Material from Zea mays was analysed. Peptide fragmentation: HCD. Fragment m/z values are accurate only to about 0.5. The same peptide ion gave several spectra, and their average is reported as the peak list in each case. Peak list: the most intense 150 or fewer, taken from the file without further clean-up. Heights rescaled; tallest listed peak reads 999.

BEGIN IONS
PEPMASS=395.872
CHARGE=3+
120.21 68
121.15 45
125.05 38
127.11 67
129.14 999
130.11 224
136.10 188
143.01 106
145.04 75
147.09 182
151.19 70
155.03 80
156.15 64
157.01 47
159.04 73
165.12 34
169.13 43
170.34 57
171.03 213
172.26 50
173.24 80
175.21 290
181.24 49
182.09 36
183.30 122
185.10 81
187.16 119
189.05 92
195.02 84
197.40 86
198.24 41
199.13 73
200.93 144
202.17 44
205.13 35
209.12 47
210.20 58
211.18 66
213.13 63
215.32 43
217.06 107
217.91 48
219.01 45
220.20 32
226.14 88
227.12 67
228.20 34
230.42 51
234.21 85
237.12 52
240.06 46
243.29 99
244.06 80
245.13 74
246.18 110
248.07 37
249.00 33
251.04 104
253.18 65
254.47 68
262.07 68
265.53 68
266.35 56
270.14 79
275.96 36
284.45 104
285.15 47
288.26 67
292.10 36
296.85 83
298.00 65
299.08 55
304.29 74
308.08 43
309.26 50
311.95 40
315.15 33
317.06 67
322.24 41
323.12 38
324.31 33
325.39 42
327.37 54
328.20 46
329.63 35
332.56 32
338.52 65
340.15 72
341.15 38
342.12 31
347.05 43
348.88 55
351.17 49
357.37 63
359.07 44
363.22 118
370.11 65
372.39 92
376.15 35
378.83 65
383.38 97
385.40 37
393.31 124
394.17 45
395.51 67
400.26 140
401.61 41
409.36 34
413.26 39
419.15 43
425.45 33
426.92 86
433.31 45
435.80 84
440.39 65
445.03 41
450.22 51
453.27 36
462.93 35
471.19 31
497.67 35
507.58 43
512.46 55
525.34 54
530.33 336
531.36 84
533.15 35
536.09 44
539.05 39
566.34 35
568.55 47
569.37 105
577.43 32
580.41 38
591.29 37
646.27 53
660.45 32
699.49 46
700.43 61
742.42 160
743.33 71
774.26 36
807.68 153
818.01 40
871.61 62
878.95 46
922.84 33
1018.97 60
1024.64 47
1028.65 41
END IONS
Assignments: y1 +R = 175.21, y2 +A = 246.18, y3 +F = 393.31, y3 2+ = 197.40, y4 +H = 530.33, y6 +PD = 742.42, y7 2+ +K = 435.80, b2 +TD = 217.06, y7-H2O 2+ = 426.92, a2 = 189.05, immonium F = 120.21, y3 13C = 394.17, y4 13C = 531.36, y6 13C = 743.33
Hits:
- TDVKPDHFAR	99%
PTMs: none | Formula: C52H80N16O16 | Calculated monoisotopic mass: 1184.5938 Da | Intensity explained: 16% | Cleavages seen: 7 of 9